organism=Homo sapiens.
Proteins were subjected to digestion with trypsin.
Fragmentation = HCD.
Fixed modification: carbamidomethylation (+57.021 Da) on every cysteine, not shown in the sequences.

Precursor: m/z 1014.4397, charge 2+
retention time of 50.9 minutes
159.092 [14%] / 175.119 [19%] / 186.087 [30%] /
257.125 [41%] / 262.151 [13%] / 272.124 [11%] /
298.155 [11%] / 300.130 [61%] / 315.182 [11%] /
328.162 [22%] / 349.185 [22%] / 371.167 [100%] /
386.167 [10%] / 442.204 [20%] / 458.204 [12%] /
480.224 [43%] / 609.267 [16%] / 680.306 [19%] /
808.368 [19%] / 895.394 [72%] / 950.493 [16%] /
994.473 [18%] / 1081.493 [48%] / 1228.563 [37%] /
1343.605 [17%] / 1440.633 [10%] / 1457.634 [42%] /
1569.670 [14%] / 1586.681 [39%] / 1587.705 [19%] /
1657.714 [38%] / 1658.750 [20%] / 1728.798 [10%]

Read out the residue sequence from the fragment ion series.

With m/z 1014.4397 and charge 2+, the precursor has a neutral mass of 2026.865 Da.

Reading from the C-terminal end, the y series starts at water plus a proton (19.018):
y1 175.119: +156.101 = R
y2 262.151: +87.032 = S
y3 349.185: +87.034 = S
y4 480.224: +131.039 = M
y5 609.267: +129.043 = E
y6 680.306: +71.039 = A
y7 808.368: +128.062 = Q
y8 895.394: +87.026 = S
y? 1081.493: +186.099 = a gap that may be W, or S + V (this step gives no order)
y? 1228.563: +147.070 = F
y? 1457.634: +229.071 = a gap that may be D + N (this step gives no order)
y? 1586.681: +129.047 = E
y? 1657.714: +71.033 = A
From the last y ion to the intact peptide (MH+): 370.16 = an unassigned stretch

Stepping through the b ions from the N-terminus, beginning from a proton (1.007):
b2 186.087: +185.080 = a gap that may be A + N, or G + Q (this step gives no order)
b3 300.130: +114.043 = N
b4 371.167: +71.037 = A
b5 442.204: +71.037 = A

So far the sequence reads [185.080 Da]NAAE[229.071 Da]F[186.099 Da]SQAEMSSR, with masses in place of the unread parts.

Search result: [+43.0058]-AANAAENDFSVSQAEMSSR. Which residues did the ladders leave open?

[+43.0058]-AA weighs 185.080, for the gap of 185.080.
ND weighs 229.070, for the gap of 229.071.
SV weighs 186.100, for the gap of 186.099.
Whole peptide: calculated 2026.865 Da, measured 2026.865.

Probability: 99%
Interpreted peaks: 175.119: y1, 262.151: y2, 349.185: y3, 480.224: y4, 609.267: y5, 680.306: y6, 808.368: y7, 895.394: y8, 1081.493: y10, 1228.563: y11, 1457.634: y13, 1586.681: y14, 1657.714: y15, 186.087: b2, 300.130: b3, 371.167: b4, 442.204: b5, 257.125: int(ANA), 272.124: int(AAE), 328.162: int(ANAA), 386.167: int(NAAE)